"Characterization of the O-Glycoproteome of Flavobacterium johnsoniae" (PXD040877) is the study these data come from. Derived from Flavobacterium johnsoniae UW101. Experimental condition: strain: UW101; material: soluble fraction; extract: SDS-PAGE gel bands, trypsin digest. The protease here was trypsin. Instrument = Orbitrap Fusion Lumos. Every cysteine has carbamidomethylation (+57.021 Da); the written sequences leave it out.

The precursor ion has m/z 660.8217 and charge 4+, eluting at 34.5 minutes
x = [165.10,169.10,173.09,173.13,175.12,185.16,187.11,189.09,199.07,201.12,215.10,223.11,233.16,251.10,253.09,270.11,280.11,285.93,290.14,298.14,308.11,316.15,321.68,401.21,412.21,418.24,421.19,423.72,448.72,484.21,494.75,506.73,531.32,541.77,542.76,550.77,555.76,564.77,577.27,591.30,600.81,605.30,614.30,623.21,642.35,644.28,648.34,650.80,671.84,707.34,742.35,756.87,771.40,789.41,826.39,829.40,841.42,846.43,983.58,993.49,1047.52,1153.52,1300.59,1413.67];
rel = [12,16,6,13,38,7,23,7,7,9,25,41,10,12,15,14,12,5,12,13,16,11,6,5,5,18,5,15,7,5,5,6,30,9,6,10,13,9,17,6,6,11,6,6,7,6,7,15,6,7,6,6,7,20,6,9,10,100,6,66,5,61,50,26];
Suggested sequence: VDTALKHDM[Oxidation]TVIFCFGEELKDR
ID confidence: very high, 99%
Formula: C115H182N30O37S2 | Source protein: Triosephosphate isomerase (tpiA, A5FE44) | Protein's organism: Flavobacterium johnsoniae
Assignments: y1+ = 175.12; y2+ = 290.14; y3+ = 418.24; y4+ = 531.32; y6+ = 789.41; y7+ = 846.43; y7++ = 423.72; y8+ = 993.49; y9+ = 1153.52; y9++ = 577.27; y10+ = 1300.59; y10++ = 650.80; y11+ = 1413.67; y11++ = 707.34; y12++ = 756.87; b2+ = 215.10; b3+ = 316.15; b10++ = 564.77; b11++ = 614.30; y5-H2O+ = 642.35; y5-H2O++ = 321.68; y6-H2O+ = 771.40; y7-NH3+ = 829.40; b3-H2O+ = 298.14; b10-H2O++ = 555.76; b11-H2O++ = 605.30; a2+ = 187.11; internal TA = 173.09; internal TV-CO = 173.13; internal TV = 201.12; internal HD = 253.09; internal FC-CO = 280.11; internal FC = 308.11; internal IFC = 421.19